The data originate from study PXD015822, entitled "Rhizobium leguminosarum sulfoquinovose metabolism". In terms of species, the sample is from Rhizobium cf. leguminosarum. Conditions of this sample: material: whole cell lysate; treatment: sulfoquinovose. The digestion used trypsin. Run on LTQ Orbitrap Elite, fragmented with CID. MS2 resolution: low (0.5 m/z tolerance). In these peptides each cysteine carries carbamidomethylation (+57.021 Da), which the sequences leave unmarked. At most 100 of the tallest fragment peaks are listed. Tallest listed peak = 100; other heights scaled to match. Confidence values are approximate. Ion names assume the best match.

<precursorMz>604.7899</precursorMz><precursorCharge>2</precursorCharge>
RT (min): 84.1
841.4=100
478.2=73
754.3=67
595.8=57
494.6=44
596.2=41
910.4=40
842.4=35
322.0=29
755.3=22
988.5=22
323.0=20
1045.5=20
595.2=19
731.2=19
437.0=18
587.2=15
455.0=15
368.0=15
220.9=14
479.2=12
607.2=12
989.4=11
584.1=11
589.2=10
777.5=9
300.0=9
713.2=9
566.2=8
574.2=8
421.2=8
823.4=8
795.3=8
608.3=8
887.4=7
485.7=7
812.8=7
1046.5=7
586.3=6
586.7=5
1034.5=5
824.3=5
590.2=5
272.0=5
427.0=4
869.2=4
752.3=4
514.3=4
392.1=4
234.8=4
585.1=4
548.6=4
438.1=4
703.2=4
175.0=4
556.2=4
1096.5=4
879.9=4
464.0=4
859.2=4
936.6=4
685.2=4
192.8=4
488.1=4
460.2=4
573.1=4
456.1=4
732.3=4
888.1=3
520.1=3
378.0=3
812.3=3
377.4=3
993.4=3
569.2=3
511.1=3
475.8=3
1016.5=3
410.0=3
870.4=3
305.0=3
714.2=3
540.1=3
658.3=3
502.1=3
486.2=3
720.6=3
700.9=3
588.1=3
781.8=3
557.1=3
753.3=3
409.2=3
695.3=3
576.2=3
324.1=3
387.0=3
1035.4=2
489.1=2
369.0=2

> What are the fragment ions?
175.0: y1
322.0: y2
421.2: y3
478.2: y4
607.2: y5
754.3: y6
841.4: y7
988.5: y8
494.6: y8^2
1045.5: y9
220.9: b2
368.0: b3
455.0: b4
731.2: b6
887.4: b8
1034.5: b9
460.2: y4-H2O
589.2: y5-H2O
823.4: y7-H2O
437.0: b4-H2O
584.1: b5-H2O
713.2: b6-H2O
869.2: b8-H2O
427.0: a4
574.2: a5
595.8: precursor-H2O^2
369.0: b3+i
438.1: b4-H2O+i
456.1: b4+i
479.2: y4+i
585.1: b5-H2O+i
714.2: b6-H2O+i
732.3: b6+i
755.3: y6+i
842.4: y7+i
870.4: b8-H2O+i
989.4: y8+i
1035.4: b9+i
1046.5: y9+i

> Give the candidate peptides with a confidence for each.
{"YGFSFEGVFR": "99%"}